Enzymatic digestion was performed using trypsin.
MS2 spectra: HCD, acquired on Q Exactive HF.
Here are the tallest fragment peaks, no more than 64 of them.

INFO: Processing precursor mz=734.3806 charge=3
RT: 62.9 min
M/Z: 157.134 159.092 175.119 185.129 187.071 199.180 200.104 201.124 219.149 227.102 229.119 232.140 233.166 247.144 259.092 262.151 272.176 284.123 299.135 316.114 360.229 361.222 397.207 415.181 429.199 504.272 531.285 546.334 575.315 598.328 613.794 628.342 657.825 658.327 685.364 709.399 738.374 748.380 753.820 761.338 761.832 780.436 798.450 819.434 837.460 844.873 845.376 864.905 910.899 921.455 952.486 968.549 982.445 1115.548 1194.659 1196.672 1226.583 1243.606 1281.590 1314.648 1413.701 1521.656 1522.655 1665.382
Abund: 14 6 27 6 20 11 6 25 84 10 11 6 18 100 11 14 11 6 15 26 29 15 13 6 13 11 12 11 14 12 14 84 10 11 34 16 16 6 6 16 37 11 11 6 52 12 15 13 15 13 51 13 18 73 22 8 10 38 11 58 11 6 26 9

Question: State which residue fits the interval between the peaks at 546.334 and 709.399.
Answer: The difference is 163.065, which corresponds to tyrosine (Y), residue mass 163.063.

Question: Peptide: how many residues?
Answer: Residue count: 19.

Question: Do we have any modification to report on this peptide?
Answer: Yes, namely carbamidomethylation on K16.

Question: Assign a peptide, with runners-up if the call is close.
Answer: VFILGEEVAQYDGAYK(cam)VSR (0.90)

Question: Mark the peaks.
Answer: 175.119: y1 | 187.071: int GE | 200.104: int AQ | 201.124: int EV-CO | 219.149: a2 | 229.119: int EV | 247.144: b2 | 259.092: int EE | 262.151: y2 | 316.114: int GEE | 360.229: b3 | 361.222: y3 | 415.181: int GEEV | 429.199: int LGEE | 546.334: y4 | 613.794: y10-NH3++ | 657.825: y11++ | 658.327: y11++ 13C | 709.399: y5 | 780.436: y6 | 837.460: y7 | 921.455: y16++ | 952.486: y8 | 1115.548: y9 | 1226.583: y10-NH3 | 1243.606: y10 | 1314.648: y11 | 1413.701: y12

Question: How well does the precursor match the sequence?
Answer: The computed m/z is 734.3794; the error is therefore +1.6 ppm.

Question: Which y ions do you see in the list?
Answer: y1, y2, y3, y4, y5, y6, y7, y8, y9, y10, y11, y12 and y16.

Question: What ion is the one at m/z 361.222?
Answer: m/z 361.222, ion y3, the last 3 residues (VSR), charge 1+.